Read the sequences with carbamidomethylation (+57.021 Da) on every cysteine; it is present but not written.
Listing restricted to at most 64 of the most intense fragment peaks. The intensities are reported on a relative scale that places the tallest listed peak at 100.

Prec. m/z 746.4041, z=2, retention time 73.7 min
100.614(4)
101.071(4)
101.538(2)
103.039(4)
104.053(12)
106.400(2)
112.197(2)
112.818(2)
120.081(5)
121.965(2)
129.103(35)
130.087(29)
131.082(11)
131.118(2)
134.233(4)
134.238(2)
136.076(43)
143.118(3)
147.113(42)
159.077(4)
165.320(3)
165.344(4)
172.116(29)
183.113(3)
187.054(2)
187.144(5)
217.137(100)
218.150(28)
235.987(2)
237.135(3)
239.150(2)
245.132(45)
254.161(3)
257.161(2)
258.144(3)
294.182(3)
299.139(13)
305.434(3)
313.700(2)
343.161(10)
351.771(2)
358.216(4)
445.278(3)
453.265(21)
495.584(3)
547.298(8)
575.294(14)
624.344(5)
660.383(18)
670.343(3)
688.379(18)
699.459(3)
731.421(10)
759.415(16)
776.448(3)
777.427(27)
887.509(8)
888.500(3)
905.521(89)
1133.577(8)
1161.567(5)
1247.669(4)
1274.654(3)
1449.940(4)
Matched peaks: y1 147.113, y2 218.150, y8 905.521, y8(2+) 453.265, y11 1247.669, y11(2+) 624.344, b2 245.132, b3 358.216, b10 1161.567, b11 1274.654, y1-H2O 129.103, y1-NH3 130.087, y8-H2O 887.509, y8-NH3 888.500, a2 217.137, a10 1133.577, internal SA-CO 131.082, internal SA 159.077, internal PR 254.161, internal IND 343.161, internal PRYSA 575.294, internal PRYSAL 688.379, imm M 104.053, imm Y 136.076
Sequence: MIINDPRYSALAK, 0.99
Mods: none; Precursor mass error: +1.4 ppm; Matched intensity: 71%; Bonds covered: 6 of 12; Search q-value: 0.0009; Protein match: Pre-mRNA-processing factor 40 homolog A (Prpf40a, Q9R1C7); Residues: 417-429; Taxon: Mus musculus; Measured neutral mass: 1490.794 Da

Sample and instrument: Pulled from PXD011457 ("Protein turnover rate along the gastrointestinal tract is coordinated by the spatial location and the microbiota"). Source species: Mus musculus. Conditions of this sample: fraction: SAX fraction pH 11. Peptides were produced with trypsin as the protease. Acquired with HCD fragmentation.